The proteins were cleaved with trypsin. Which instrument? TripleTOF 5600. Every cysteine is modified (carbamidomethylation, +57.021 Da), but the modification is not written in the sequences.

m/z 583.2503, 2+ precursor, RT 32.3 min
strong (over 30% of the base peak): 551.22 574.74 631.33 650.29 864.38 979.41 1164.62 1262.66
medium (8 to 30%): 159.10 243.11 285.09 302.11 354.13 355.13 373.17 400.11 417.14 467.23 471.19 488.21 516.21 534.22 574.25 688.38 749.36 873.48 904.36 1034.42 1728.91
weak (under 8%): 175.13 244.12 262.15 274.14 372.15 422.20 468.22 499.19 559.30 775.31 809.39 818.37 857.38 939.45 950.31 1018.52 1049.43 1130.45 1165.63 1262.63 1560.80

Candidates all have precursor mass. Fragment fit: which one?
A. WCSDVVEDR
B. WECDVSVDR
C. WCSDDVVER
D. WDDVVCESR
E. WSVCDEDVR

Select D (WDDVVCESR).

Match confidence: 99%
What each peak is: {"262.15": "y2", "302.11": "b2", "417.14": "b3", "488.21": "a4", "516.21": "b4", "551.22": "y4", "574.74": "precursor-17(2+)", "650.29": "y5", "749.36": "y6", "775.31": "b6", "864.38": "y7", "904.36": "b7", "979.41": "y8"}